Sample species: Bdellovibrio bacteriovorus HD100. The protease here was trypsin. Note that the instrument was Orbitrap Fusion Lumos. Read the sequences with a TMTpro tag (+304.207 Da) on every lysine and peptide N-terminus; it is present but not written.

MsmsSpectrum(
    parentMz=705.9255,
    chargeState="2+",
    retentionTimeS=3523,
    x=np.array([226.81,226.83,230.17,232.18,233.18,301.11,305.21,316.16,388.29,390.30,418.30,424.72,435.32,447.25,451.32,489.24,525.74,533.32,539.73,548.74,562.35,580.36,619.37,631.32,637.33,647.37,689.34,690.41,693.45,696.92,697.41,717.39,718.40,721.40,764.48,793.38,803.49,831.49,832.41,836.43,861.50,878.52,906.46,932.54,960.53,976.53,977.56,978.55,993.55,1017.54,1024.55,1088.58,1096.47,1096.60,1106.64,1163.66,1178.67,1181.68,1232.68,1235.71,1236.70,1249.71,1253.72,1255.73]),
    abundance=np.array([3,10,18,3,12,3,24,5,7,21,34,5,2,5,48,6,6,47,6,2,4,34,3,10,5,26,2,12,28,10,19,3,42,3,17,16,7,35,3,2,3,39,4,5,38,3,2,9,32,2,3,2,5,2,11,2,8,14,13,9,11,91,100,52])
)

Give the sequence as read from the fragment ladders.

Given a precursor m/z of 705.9255 and a charge of 2+, the neutral mass equals 1409.836 Da.

In the y series, reading runs from the C-terminus and begins at water plus a proton (19.018):
y1 451.32: +432.30 = K(+304.21)
y2 580.36: +129.04 = E
y3 693.45: +113.09 = L/I
y4 764.48: +71.03 = A
y5 878.52: +114.04 = N
y6 993.55: +115.03 = D
Beyond the last y ion, up to the whole peptide (MH+): 417.29 = L/I with the terminal +304.21

b-ion series, N-terminus onward, starting at 1.007 (a proton):
b1 418.30: +417.29 = L/I with the terminal +304.21
b2 533.32: +115.02 = D
b3 647.37: +114.05 = N
b4 718.40: +71.03 = A
b5 831.49: +113.09 = L/I
b6 960.53: +129.04 = E
From the last b ion to the whole peptide (MH+, less water): 432.30 = K(+304.21)

Assigned peptide IDNALEK, theoretical mass 1409.838 Da. The ladders do not distinguish L from I.

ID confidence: almost certain
Interpreted peaks: int. DNA (301.11), tag ion (305.21), a1 (390.30), b1 (418.30), y1 (451.32), b2 (533.32), y2-H2O (562.35), y2 (580.36), a3 (619.37), b3 (647.37), a4 (690.41), y3 (693.45), p-H2O++ (696.92), p-NH3++ (697.41), b4 (718.40), y4 (764.48), a5 (803.49), b5 (831.49), y5-NH3 (861.50), y5 (878.52), a6 (932.54), b6 (960.53), y6-NH3 (976.53), y6 (993.55)